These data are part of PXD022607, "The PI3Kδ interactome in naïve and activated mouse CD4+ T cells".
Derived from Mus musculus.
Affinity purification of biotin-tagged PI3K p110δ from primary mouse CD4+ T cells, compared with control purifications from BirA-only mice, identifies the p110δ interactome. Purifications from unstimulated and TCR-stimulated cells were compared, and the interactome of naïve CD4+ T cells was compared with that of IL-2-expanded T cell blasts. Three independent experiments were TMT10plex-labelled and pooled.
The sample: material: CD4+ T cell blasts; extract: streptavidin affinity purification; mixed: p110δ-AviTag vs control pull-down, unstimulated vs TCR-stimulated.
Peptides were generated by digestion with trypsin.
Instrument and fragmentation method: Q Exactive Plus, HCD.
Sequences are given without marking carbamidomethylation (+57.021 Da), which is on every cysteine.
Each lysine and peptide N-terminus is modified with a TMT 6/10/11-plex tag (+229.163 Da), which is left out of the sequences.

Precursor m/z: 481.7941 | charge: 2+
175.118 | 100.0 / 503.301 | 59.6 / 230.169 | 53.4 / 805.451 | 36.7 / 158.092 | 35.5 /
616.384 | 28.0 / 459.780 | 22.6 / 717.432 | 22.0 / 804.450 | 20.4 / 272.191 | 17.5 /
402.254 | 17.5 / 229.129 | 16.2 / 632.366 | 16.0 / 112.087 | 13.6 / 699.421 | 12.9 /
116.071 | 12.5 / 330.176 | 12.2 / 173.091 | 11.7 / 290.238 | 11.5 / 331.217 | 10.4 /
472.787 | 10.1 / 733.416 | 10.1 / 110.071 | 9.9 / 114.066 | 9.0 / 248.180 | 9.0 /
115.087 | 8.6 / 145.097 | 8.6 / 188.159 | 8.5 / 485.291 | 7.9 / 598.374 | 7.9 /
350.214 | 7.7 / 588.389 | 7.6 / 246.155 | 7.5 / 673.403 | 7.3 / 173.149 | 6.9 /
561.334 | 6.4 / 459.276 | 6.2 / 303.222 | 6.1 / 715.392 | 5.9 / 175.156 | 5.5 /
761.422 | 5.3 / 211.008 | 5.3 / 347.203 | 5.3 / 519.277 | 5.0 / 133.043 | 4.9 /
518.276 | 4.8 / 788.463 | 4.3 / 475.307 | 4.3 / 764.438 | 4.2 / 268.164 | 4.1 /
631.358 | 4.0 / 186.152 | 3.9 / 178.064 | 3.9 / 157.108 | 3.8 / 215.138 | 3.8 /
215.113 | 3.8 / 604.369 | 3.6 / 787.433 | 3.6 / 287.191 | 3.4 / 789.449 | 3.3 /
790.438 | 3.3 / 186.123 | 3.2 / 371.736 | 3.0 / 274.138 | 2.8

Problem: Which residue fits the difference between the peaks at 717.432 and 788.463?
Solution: Gap: 71.031 | Match: alanine (A) | Residue mass: 71.037

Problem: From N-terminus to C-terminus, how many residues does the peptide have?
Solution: A total of 7 residues.

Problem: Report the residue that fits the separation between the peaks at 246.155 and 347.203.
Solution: Between the peaks lies a gap of 101.048, matching threonine (T), for which the residue mass is 101.048.

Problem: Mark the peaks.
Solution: 175.118 [y1 +R] | 246.155 [y2 +A] | 347.203 [y3 +T] | 561.334 [y5 +TI] | 632.366 [y6 +A] | 331.217 [b1 +T] | 402.254 [b2 +A] | 503.301 [b3 +T] | 616.384 [b4 +I] | 717.432 [b5 +T] | 788.463 [b6 +A] | 157.108 [y1-H2O] | 158.092 [y1-NH3] | 229.129 [y2-NH3] | 330.176 [y3-NH3] | 485.291 [b3-H2O] | 598.374 [b4-H2O] | 699.421 [b5-H2O] | 303.222 [a1] | 475.307 [a3] | 588.389 [a4] | 472.787 [precursor-H2O++] | 145.097 [int AT-CO] | 173.091 [int AT] | 215.138 [int TI] | 112.087 [imm. R-NH3] | 230.169 [intact tag]

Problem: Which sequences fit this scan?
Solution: TATITAR
Confidence: 0.99

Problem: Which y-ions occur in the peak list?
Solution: y1, y2, y3, y5 and y6.

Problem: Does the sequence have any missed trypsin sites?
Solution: No missed cleavages.

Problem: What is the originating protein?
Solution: E3 ubiquitin-protein ligase UBR4 (Ubr4, A2AN08), residues 2272 to 2278.

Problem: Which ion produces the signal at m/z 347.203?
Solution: The ion at m/z 347.203 is y3, corresponding to the last 3 residues (TAR), charge 1+.